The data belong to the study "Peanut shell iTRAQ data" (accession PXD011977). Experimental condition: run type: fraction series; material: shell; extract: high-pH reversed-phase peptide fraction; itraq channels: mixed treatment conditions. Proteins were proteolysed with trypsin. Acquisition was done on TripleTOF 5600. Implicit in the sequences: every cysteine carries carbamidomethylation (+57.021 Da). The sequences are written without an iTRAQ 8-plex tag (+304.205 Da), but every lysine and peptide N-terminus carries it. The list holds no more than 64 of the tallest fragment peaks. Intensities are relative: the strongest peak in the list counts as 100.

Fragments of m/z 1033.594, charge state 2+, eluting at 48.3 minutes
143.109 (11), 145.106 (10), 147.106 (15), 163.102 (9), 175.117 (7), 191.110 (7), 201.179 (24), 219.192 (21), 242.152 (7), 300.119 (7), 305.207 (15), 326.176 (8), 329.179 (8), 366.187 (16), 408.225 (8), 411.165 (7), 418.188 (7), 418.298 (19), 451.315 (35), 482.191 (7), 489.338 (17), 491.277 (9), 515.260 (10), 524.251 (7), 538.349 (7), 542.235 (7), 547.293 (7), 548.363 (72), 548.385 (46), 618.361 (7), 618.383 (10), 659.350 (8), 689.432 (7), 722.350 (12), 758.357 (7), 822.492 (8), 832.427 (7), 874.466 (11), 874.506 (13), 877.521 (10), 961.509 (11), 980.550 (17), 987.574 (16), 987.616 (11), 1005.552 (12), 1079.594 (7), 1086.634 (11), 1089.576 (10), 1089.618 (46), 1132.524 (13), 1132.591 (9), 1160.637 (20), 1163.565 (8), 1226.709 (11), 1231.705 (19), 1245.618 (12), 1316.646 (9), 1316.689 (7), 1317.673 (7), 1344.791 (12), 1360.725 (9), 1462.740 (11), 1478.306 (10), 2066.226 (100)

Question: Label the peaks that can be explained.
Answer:
* 418.298 = b1
* 451.315 = y1
* 489.338 = b2
* 618.383 = b3
* 822.492 = y4
* 874.506 = b6
* 980.550 = y6
* 987.574 = b7
* 1086.634 = b8
* 1226.709 = b10-H2O

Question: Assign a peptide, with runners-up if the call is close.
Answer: LAEANALVASIEEK [99%]

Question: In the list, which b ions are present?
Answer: b1, b2, b3, b6, b7 and b8.

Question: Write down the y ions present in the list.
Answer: y1, y4 and y6.

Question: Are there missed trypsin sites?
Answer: Missed sites: 0.